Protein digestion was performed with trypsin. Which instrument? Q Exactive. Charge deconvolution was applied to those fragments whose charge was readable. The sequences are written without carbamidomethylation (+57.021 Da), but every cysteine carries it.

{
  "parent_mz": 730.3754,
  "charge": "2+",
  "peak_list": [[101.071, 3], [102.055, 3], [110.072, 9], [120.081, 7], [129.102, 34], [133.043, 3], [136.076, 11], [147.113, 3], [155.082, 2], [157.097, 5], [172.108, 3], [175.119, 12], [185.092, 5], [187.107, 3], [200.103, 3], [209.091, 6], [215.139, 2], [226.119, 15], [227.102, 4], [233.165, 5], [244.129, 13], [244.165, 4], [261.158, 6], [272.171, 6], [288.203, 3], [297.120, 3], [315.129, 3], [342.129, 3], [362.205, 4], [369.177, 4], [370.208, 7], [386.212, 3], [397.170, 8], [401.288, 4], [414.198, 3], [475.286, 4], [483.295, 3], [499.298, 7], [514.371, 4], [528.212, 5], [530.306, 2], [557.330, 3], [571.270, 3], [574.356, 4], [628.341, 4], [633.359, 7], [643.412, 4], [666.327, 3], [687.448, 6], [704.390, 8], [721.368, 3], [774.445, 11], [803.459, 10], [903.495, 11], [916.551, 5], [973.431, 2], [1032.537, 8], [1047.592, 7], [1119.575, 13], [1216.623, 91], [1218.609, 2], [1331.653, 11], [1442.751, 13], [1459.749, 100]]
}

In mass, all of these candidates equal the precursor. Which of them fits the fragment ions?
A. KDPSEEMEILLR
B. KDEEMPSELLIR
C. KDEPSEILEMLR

It's A: KDPSEEMEILLR. Matched fragment ions of the b and y series: 12 for A, 9 for B and 8 for C.

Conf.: secure, 99%
Interpreted peaks: {"immonium E": 102.055, "y1+": 175.119, "b2-H2O+": 226.119, "b2-NH3+": 227.102, "b2+": 244.129, "y2+": 288.203, "y3+": 401.288, "y4+": 514.371, "y5+": 643.412, "y11++": 666.327, "precursor-H2O++": 721.368, "y7+": 903.495, "y8+": 1032.537, "y9+": 1119.575, "y10+": 1216.623, "y11+": 1331.653, "precursor+": 1459.749}